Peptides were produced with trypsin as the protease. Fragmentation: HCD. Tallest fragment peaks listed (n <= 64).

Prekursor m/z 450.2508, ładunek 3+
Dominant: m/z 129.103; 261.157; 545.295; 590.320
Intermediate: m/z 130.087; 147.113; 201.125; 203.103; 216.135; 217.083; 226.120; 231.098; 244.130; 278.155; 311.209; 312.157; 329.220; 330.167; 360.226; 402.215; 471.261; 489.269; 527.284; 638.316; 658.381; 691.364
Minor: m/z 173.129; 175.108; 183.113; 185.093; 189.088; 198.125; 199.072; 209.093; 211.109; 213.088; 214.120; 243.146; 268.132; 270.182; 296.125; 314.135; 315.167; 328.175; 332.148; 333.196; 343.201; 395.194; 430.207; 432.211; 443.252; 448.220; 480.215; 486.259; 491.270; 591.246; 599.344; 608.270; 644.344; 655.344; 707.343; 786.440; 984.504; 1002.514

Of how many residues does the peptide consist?
The peptide is 12 residues long.

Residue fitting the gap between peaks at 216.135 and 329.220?
The gap is 113.085, which matches leucine or isoleucine (L/I), residue mass 113.084.

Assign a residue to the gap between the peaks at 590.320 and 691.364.
Observed 101.044, residue mass 101.048, matched to threonine (T).

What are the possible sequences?
SKISELTTEVNK, probability 99%

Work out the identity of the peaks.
{"147.113": "y1", "261.157": "y2", "360.226": "y3", "489.269": "y4", "590.320": "y5", "691.364": "y6", "216.135": "b2", "329.220": "b3", "545.295": "b5", "658.381": "b6", "129.103": "y1-18", "130.087": "y1-17", "243.146": "y2-18", "244.130": "y2-17", "343.201": "y3-17", "471.261": "y4-18", "786.440": "y7-18", "1002.514": "y9-18", "198.125": "b2-18", "311.209": "b3-18", "527.284": "b5-18", "486.259": "b9-18^2", "173.129": "internal-IS-28", "175.108": "internal-TT-28", "183.113": "internal-IS-18", "185.093": "internal-TT-18", "189.088": "internal-SE-28", "199.072": "internal-SE-18", "201.125": "internal-IS", "203.103": "internal-TT", "213.088": "internal-TE-18", "214.120": "internal-VN", "217.083": "internal-SE", "231.098": "internal-TE", "312.157": "internal-ISE-18", "314.135": "internal-TTE-18", "330.167": "internal-ISE", "332.148": "internal-TTE", "443.252": "internal-ISEL"}

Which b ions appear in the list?
b2, b3, b5 and b6.